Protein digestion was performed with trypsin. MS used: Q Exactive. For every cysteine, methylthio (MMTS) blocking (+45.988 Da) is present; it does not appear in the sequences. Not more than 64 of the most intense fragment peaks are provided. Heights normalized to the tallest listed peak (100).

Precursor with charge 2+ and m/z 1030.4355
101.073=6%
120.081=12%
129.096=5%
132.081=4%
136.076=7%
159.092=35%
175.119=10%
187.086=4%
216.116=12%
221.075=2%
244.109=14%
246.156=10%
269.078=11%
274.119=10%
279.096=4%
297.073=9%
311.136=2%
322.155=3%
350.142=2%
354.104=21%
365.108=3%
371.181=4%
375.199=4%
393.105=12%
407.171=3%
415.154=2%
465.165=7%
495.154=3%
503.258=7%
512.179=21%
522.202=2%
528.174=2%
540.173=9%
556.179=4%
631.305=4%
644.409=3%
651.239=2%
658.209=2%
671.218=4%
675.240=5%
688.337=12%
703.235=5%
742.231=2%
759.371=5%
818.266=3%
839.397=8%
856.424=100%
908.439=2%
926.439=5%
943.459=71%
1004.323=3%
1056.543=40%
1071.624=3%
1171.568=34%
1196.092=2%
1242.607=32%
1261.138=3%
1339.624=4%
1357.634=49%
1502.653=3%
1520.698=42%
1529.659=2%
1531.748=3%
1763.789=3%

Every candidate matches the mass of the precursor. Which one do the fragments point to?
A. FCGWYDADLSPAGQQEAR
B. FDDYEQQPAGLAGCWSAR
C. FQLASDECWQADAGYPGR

A

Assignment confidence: very high, 99%
Assigned peaks:
- 175.119: y1
- 246.156: y2
- 375.199: y3
- 503.258: y4
- 688.337: y6
- 759.371: y7
- 856.424: y8
- 943.459: y9
- 1056.543: y10
- 1171.568: y11
- 1242.607: y12
- 1357.634: y13
- 1520.698: y14
- 1763.789: y16
- 297.073: b2
- 540.173: b4
- 703.235: b5
- 818.266: b6
- 1004.323: b8
- 839.397: y8-NH3
- 926.439: y9-NH3
- 1339.624: y13-H2O
- 269.078: a2
- 512.179: a4
- 675.240: a5
- 244.109: GW internal
- 279.096: YD internal
- 393.105: CGW internal
- 407.171: GWY internal
- 465.165: YDAD internal
- 522.202: GWYD internal
- 120.081: imm. F
- 136.076: imm. Y
- 159.092: imm. W